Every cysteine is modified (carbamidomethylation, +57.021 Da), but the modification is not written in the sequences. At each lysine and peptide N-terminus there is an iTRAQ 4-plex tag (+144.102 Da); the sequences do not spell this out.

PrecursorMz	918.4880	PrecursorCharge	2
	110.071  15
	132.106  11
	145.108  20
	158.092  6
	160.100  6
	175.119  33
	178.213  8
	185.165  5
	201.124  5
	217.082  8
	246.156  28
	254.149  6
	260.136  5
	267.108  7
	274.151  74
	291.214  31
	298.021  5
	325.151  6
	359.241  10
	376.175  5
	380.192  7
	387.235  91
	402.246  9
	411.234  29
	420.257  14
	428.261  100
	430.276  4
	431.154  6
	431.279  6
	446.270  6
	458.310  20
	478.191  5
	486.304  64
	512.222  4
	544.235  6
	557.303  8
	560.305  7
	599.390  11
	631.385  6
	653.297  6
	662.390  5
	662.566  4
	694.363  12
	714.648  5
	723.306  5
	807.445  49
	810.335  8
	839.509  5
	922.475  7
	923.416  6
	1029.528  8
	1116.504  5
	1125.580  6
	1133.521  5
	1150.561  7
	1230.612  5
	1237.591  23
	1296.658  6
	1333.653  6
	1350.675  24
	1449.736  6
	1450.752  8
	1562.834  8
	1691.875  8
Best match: ELVLSNNDLHEPGVR
Reliability: near certain, 99%
Modified residues: only the fixed ones | Elemental formula: C76[13C]3H130N23[15N]O26 | Share of listed intensity explained: 75% | Backbone bonds with an ion: 11 of 14 | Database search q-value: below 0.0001 | Observed mass: 1834.961 Da
Assignments:
	110.071  15 [imm(H)]
	132.106  11 [unknown]
	145.108  20 [cleaved tag]
	158.092  6 [y1-NH3]
	160.100  6 [unknown]
	175.119  33 [y1]
	178.213  8 [unknown]
	185.165  5 [unknown]
	201.124  5 [int(LS)]
	217.082  8 [unknown]
	246.156  28 [a1]
	254.149  6 [int(PGV)]
	260.136  5 [unknown]
	267.108  7 [int(HE)]
	274.151  74 [b1]
	291.214  31 [unknown]
	298.021  5 [unknown]
	325.151  6 [unknown]
	359.241  10 [a2]
	376.175  5 [unknown]
	380.192  7 [int(LHE)]
	387.235  91 [b2]
	402.246  9 [unknown]
	411.234  29 [y4-NH3]
	420.257  14 [unknown]
	428.261  100 [y4]
	430.276  4 [unknown]
	431.154  6 [int(SNND)]
	431.279  6 [unknown]
	446.270  6 [unknown]
	458.310  20 [a3]
	478.191  5 [unknown]
	486.304  64 [b3]
	512.222  4 [unknown]
	544.235  6 [unknown]
	557.303  8 [y5]
	560.305  7 [unknown]
	599.390  11 [b4]
	631.385  6 [unknown]
	653.297  6 [unknown]
	662.390  5 [unknown]
	662.566  4 [unknown]
	694.363  12 [y6]
	714.648  5 [unknown]
	723.306  5 [unknown]
	807.445  49 [y7]
	810.335  8 [unknown]
	839.509  5 [unknown]
	922.475  7 [y8]
	923.416  6 [unknown]
	1029.528  8 [b8]
	1116.504  5 [unknown]
	1125.580  6 [b9-NH3]
	1133.521  5 [y10-NH3]
	1150.561  7 [y10]
	1230.612  5 [unknown]
	1237.591  23 [y11]
	1296.658  6 [unknown]
	1333.653  6 [y12-NH3]
	1350.675  24 [y12]
	1449.736  6 [y13]
	1450.752  8 [unknown]
	1562.834  8 [y14]
	1691.875  8 [unknown]

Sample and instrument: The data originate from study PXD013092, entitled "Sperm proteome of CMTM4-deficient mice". Species: Mus musculus. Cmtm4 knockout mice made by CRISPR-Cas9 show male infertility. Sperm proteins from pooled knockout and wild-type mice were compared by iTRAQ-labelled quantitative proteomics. Sample conditions: material: sperm; itraq mix: Cmtm4 knockout and wild type. Peptides were generated by digestion with trypsin. The measurements were made on Q Exactive.